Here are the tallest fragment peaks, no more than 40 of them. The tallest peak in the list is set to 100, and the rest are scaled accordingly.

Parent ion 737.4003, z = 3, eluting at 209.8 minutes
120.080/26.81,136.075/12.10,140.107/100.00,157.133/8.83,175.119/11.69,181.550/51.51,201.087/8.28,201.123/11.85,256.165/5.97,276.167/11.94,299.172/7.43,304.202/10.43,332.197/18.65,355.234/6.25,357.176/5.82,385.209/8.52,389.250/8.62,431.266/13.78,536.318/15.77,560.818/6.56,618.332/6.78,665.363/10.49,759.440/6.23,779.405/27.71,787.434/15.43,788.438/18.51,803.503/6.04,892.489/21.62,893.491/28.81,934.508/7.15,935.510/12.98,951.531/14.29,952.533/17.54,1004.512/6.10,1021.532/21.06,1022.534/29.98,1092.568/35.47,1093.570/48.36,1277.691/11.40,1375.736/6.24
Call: K[Propionyl]FVADGIFK[Propionyl]AELNEFLTR 0.80; else [Propionyl]-KFVADGIFK[Propionyl]AELNEFLTR 0.10
Same sequence; the site is what is uncertain.
Protein match: Small ribosomal subunit protein uS3 (RPS3, P23396); Observed mass: 2209.179 Da
Ions assigned (first sequence): imm(F) at 120.08 | a1 at 157.13 | y1 at 175.12 | internal AE at 201.09 | internal K[Propionyl]A at 256.17 | y2 at 276.17 | a2 at 304.20 | b2 at 332.20 | internal ELN at 357.18 | internal K[Propionyl]AE at 385.21 | y3 at 389.25 | b3 at 431.27 | y4 at 536.32 | y5 at 665.36 | a7 at 759.44 | y6 at 779.41 | b7 at 787.43 | y7 at 892.49 | b8 at 934.51 | y8-NH3 at 1004.51 | y8 at 1021.53 | y9 at 1092.57 | y9 13C at 1093.57

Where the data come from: Species in the dataset: Escherichia coli and Homo sapiens. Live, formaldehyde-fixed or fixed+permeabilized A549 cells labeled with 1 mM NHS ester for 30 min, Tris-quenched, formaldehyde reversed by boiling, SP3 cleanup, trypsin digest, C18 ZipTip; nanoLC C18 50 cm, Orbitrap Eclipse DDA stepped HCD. Recorded for this sample: strain: A549; material: cells; treatment: 4% formaldehyde fixation; dose: 1 mM labeling reagent; time: 30 min labeling; medium: Ham's F-12K with 10% FBS. The sample was digested using trypsin. The measurements used Orbitrap Eclipse as the mass spectrometer and HCD for fragmentation.